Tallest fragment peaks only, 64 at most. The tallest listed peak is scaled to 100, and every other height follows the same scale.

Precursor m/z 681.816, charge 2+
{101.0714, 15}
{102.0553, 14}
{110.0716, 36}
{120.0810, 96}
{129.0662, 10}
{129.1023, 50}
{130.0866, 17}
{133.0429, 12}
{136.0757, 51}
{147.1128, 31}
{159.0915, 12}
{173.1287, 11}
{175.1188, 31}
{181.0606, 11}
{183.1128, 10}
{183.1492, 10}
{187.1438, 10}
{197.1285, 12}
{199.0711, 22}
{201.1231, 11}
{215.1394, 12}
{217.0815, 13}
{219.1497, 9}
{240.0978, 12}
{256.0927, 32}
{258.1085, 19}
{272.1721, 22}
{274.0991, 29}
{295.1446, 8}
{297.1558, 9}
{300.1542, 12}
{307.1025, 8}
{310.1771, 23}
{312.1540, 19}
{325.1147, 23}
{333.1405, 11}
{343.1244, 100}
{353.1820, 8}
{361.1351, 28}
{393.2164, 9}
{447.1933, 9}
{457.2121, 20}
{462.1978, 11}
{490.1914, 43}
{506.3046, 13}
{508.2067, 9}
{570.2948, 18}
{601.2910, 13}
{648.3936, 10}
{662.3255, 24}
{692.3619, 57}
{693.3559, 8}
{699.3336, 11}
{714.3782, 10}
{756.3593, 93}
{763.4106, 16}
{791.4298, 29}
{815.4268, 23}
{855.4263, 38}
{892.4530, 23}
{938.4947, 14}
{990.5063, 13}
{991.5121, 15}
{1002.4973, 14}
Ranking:
- [Formyl]-STGSFVGELM[Oxidation]YK (confidence 0.85)
- something else (confidence 0.15)
Modified residues: formylation on the N-terminus and oxidation on M10
Formula: C60H91N13O21S
Calculated monoisotopic mass: 1361.6173 Da
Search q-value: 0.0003
Source protein: Electrogenic aspartate/glutamate antiporter SLC25A13, mitochondrial (Slc25a13, Q9QXX4)
Residues: 362-373
Measured neutral mass: 1361.617 Da
Residues whose order the peaks leave open: S1-T2, G3-S4
Explained peaks:
343.1244: b4-18
120.0810: Imm-F
756.3593: y6
692.3619: y6-64
136.0757: Imm-Y
129.1023: y1-18
490.1914: b5-18
855.4263: y7
256.0927: b3-18
147.1128: y1
791.4298: y7-64
361.1351: b4
310.1771: y2
199.0711: b2-18
457.2121: y3
570.2948: y4
130.0866: y1-17
1002.4973: y8
102.0553: Imm-E
938.4947: y8-64
217.0815: b2
300.1542: internal-GEL
699.3336: y5
333.1405: a4
447.1933: internal-GELM[Oxidation]
508.2067: b5

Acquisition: The sample under study is from Mus musculus. Recorded for this sample: genotype: wild type; material: heart; extract: integral membrane fraction (carbonate-extracted); time: adult. Cleavage enzyme: trypsin.